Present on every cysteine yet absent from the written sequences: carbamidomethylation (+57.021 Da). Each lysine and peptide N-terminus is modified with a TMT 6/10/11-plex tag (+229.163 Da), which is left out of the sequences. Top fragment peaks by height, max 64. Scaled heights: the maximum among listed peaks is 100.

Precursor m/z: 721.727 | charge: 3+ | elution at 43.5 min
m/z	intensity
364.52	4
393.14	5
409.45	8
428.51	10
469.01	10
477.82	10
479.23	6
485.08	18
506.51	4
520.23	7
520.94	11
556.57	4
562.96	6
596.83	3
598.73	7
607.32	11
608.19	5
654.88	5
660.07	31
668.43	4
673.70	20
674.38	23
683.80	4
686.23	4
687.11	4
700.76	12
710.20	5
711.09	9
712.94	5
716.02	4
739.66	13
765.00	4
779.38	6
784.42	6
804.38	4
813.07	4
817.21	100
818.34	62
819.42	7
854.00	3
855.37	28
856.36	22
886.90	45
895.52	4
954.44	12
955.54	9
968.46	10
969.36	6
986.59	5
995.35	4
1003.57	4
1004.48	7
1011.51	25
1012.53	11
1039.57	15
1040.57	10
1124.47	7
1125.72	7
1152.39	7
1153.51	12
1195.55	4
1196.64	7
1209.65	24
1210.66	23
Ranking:
* VNINGGAIALGHPLGASGCR (confident)
Mods: only the fixed ones | Molecular formula: C89[13C]4H156N29[15N]O27S | Monoisotopic mass: 2162.1581 Da | Matched intensity: 61% | Species: Mus musculus | Measured neutral mass: 2162.159 Da | Order not fixed by the main ion series: V1-I3, N4-G6, P13-L14, G15-A16, G18-R20
Labelled peaks: 479.23 is y4 | 607.32 is y6 | 817.21 is y8 | 409.45 is y8 2+ | 954.44 is y9 | 477.82 is y9 2+ | 1011.51 is y10 | 1124.47 is y11 | 562.96 is y11 2+ | 1195.55 is y12 | 654.88 is y13 2+ | 804.38 is y17 2+ | 784.42 is b6 | 855.37 is b7 | 968.46 is b8 | 1039.57 is b9 | 1209.65 is b11 | 674.38 is b12 2+ | 886.90 is b17 2+ | 608.19 is y6 M+1 | 818.34 is y8 M+1 | 955.54 is y9 M+1 | 969.36 is b8 M+1 | 1012.53 is y10 M+1 | 1040.57 is b9 M+1 | 1210.66 is b11 M+1

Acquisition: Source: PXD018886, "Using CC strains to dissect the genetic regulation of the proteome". Species sampled: Mus musculus. Conditions of this sample: material: liver; strain: Collaborative Cross inbred strains (mixed); mixed: 10 Collaborative Cross mice of both sexes plus pooled reference channel. Proteins were proteolysed with trypsin. Note that the data were acquired on Orbitrap Fusion Lumos with CID fragmentation. The fragment scans are low resolution (about ±0.5 m/z).